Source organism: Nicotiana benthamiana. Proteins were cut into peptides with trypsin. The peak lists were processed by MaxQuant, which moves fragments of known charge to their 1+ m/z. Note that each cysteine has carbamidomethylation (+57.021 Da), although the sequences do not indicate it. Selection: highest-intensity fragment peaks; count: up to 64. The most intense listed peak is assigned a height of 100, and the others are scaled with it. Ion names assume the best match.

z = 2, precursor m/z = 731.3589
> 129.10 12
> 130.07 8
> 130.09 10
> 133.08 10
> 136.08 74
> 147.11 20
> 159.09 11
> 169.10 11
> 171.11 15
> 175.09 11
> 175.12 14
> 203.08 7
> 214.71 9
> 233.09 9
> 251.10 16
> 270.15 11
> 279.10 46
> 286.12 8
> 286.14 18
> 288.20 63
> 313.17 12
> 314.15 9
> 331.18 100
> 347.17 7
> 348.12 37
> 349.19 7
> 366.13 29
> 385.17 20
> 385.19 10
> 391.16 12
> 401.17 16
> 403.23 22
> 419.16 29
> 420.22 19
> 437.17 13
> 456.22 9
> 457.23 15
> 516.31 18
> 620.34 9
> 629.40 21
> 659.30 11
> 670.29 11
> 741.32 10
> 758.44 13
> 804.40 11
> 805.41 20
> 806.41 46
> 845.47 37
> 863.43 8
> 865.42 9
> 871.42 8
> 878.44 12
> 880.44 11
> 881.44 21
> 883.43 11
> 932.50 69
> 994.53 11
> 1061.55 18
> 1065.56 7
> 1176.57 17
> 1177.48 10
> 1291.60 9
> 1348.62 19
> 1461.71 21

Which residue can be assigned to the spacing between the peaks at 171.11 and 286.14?
The step is 115.03; aspartate (D) has residue mass 115.03 and matches it.

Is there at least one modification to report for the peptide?
Negative.

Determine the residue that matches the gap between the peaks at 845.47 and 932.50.
It works out to 87.03, which fits serine (S) (residue mass 87.03).

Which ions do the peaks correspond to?
171.11 [b2]; 175.12 [y1]; 286.14 [b3]; 288.20 [y2]; 401.17 [b4]; 403.23 [y3]; 516.31 [y4]; 629.40 [y5]; 758.44 [y6]; 845.47 [y7]; 932.50 [y8]; 1061.55 [y9]; 1176.57 [y10]; 1291.60 [y11]; 1348.62 [y12]; 1461.71 [prec]

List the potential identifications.
LGDDESSELLDIR (99%)

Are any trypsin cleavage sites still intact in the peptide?
Zero.

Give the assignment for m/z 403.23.
The m/z 403.23 peak is y3, meaning the last 3 residues (DIR), charge 1+.